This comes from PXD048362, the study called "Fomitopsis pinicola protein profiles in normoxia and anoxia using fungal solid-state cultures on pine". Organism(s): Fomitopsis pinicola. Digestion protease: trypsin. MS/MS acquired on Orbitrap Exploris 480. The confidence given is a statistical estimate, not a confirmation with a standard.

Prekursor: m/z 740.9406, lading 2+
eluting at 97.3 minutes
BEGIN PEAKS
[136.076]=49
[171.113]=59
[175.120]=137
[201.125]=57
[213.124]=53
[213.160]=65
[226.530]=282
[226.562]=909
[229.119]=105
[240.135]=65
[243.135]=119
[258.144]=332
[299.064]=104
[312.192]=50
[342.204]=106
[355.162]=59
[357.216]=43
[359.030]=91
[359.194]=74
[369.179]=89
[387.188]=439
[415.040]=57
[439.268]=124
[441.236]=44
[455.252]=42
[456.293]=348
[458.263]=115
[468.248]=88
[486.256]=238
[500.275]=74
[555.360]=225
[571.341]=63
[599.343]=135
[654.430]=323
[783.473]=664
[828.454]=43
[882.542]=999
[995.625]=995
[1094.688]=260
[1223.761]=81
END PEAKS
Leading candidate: SGLEVLVEVVPALR
Assignment confidence: 99%
Molecular formula: C67H117N17O20; Theoretical neutral mass: 1479.8661 Da; Error: +0.4 ppm; Intensity explained: 76%; Backbone bonds with an ion: 9 of 13
Labelled peaks:
  171.113 int(GL)
  175.120 y1
  201.125 int(EV-CO)
  213.160 int(VL)
  229.119 int(EV)
  240.135 b3-H2O
  243.135 int(LE)
  258.144 b3
  342.204 int(LEV)
  359.194 a4
  369.179 b4-H2O
  387.188 b4
  439.268 y4-NH3
  456.293 y4
  458.263 a5
  468.248 b5-H2O
  486.256 b5
  555.360 y5
  571.341 a6
  599.343 b6
  654.430 y6
  783.473 y7
  882.542 y8
  995.625 y9
  1094.688 y10